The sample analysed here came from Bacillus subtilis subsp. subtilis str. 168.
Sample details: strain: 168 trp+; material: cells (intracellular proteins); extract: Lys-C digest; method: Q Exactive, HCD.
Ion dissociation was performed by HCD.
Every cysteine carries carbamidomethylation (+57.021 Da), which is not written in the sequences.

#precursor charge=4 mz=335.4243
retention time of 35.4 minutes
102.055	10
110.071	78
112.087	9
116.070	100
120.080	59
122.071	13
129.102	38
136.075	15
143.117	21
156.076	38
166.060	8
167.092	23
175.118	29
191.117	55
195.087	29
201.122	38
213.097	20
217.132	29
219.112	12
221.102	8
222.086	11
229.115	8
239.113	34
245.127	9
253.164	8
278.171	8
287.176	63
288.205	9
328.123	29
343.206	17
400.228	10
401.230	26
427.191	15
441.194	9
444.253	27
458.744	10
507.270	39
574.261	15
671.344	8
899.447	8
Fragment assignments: [(110.071, "immonium H"), (287.176, "y4(2+)"), (507.270, "y8(2+)"), (175.118, "y1"), (401.230, "y6(2+)"), (102.055, "immonium E"), (458.744, "y7(2+)"), (112.087, "immonium R-NH3"), (441.194, "internal PDLD"), (288.205, "y2"), (671.344, "y5-NH3"), (899.447, "y7-NH3"), (278.171, "y4-H2O(2+)")]
Putative IDs: {"STHPDLDERIR": 0.99}
Modifications: none | Matched intensity: 31% | Backbone bonds with an ion: 6 of 10 | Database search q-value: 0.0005 | Protein match: Protease HtpX homolog (htpX, O31657) | Location: 283-293 | Precursor neutral mass: 1337.668 Da | Cleavage: one end was not made by the enzyme | Order not fixed by the main ion series: S1-H3, L6-D7, E8-R9